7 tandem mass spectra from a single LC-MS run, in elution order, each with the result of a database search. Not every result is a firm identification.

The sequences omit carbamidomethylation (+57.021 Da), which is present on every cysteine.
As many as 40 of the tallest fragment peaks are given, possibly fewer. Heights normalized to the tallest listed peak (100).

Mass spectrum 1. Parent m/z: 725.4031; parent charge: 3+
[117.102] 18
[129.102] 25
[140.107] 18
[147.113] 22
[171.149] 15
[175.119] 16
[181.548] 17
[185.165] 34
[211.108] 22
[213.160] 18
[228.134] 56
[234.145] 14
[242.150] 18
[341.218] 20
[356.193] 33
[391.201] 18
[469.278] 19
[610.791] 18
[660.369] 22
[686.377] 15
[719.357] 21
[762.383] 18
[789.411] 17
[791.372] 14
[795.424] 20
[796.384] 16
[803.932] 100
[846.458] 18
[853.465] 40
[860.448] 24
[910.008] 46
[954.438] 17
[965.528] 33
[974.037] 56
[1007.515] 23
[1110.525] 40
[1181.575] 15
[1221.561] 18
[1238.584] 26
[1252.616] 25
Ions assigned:
y1-H2O	129.102
y1	147.113
internal LV-CO	185.165
b2-NH3	211.108
internal LV	213.160
b2	228.134
y2	234.145
internal QL	242.150
internal QLV	341.218
b3	356.193
b4	469.278
y13-NH3++	795.424
y13++	803.932
y7	846.458
y14++	853.465
y15++	910.008
y16-NH3++	965.528
y16++	974.037
Peptide matches:
#1 VQQLVPK(+56.03)RDHALLEEQSK [doubtful]

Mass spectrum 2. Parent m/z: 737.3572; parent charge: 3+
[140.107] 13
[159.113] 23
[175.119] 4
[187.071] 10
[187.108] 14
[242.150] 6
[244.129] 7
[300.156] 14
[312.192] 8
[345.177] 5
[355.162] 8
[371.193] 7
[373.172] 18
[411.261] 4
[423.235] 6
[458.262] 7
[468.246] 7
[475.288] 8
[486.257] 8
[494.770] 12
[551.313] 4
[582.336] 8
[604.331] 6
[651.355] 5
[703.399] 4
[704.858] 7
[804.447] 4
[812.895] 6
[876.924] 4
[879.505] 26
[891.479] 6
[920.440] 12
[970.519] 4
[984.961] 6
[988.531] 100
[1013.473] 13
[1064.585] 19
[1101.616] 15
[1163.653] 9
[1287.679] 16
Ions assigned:
y1	175.119
b2	242.150
b3	371.193
y3	423.235
y11++	704.858
y13++	812.895
y14++	876.924
y15++	920.440
y16++	984.961
y17++	1013.473
Peptide matches:
#1 K(+56.03)GESQTDIEITREEDFTR [tentative]

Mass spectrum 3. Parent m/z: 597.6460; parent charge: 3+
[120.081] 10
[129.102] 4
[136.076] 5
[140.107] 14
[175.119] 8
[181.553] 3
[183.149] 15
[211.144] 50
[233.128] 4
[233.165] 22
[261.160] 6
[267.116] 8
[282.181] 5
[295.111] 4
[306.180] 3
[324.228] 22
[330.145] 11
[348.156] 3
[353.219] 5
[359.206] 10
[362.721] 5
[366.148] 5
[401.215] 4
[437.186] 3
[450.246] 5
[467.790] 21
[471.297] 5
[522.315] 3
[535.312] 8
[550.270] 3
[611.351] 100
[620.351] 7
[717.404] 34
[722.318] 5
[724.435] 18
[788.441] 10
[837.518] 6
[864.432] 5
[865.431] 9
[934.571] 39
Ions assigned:
F immonium	120.081
Y immonium	136.076
y1	175.119
a2	267.116
b2	295.111
internal PK(+56.03)A	353.219
y7++	359.206
b3	366.148
b4	437.186
y4	450.246
y10++	535.312
b5	550.270
y6	620.351
y7	717.404
b7	722.318
y8	788.441
Peptide matches:
#1 MYAALGDPK(+56.03)APGLGAFR [fairly confident]
Formula: C82H127N21O22S
Calculated monoisotopic mass: 1789.9185 Da
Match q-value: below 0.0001
Protein: DNA-dependent protein kinase catalytic subunit (PRKDC, P78527)
Position in protein: 3613-3629
Residues whose order the peaks leave open: M1-Y2, G6-D7, P8-K9, G12-L13, G14-F16

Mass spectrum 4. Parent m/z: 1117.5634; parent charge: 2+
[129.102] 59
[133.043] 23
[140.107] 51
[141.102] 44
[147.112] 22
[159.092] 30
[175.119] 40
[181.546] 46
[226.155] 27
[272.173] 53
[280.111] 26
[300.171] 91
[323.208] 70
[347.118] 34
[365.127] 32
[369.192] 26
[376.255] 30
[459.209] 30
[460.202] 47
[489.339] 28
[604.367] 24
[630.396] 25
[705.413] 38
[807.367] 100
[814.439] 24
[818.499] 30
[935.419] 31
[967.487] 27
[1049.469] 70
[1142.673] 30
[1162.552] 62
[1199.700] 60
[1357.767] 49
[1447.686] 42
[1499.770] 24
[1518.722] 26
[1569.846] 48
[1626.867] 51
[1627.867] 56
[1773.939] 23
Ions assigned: nothing assigned
Peptide matches: unassigned

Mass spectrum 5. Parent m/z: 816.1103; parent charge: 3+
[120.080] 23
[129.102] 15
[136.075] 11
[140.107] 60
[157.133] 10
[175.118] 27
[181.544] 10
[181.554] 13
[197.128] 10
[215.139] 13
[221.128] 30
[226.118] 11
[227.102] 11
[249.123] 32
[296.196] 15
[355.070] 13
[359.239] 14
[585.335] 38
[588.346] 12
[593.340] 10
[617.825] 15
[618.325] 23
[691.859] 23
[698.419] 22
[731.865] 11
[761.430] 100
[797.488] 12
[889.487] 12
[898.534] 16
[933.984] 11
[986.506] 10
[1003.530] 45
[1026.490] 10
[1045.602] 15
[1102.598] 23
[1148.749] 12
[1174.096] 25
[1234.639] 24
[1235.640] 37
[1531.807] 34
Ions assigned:
F immonium	120.080
y1	175.118
b2-H2O	197.128
b2	215.139
b3-H2O	296.196
y3	359.239
y5	593.340
y7	761.430
y8	889.487
y9-NH3	986.506
y9	1003.530
y10	1102.598
Peptide matches:
#1 LTVMSLQESGLK(+56.03)VNQPASFAIR as its M+1 isotope [tentative]

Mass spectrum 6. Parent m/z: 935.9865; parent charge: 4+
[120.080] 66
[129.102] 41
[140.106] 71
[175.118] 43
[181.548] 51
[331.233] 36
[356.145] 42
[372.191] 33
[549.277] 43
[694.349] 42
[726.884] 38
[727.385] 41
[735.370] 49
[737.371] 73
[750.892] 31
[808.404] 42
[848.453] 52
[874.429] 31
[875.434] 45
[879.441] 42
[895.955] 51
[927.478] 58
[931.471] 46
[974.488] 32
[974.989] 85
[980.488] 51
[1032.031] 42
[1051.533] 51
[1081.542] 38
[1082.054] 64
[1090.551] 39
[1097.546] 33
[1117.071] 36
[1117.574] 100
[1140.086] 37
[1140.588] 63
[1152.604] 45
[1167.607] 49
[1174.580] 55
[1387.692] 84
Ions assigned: nothing assigned
Peptide matches: no peptide assigned

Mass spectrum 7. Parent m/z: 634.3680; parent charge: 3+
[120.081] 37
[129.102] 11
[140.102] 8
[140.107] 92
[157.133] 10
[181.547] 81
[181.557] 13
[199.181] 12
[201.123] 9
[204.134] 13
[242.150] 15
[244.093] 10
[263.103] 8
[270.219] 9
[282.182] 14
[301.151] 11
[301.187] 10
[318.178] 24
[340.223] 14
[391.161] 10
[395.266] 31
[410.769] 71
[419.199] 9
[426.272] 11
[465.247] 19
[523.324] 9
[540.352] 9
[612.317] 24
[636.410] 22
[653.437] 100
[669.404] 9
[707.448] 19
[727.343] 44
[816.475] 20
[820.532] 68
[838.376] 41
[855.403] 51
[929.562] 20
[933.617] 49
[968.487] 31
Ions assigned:
F immonium	120.081
y1-H2O	129.102
y2	204.134
internal IQ	242.150
internal QD	244.093
internal DF	263.103
internal PK(+56.03)	282.182
y3-NH3	301.151
y3	318.178
internal QDF	391.161
b3	395.266
b6++	410.769
y7-H2O++	419.199
internal K(+56.03)IQ	426.272
y4	465.247
internal PK(+56.03)IQ	523.324
y5	612.317
b5	636.410
internal PK(+56.03)IQK(+56.03)	707.448
y6	727.343
b6	820.532
y7-NH3	838.376
y7	855.403
b7	933.617
y8	968.487
Peptide matches:
#1 IPK(+56.03)IQK(+56.03)LLQDFFNGK [leaning]

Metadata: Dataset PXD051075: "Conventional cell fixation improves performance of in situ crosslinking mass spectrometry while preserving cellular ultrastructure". Organisms in this study: Escherichia coli and Homo sapiens. The sample: strain: A549; material: cells; treatment: 4% formaldehyde fixation; dose: 1 mM labeling reagent; time: 30 min labeling; medium: Ham's F-12K with 10% FBS. Digestion protease: trypsin. The instrument in this experiment was Orbitrap Eclipse; ions were fragmented by HCD.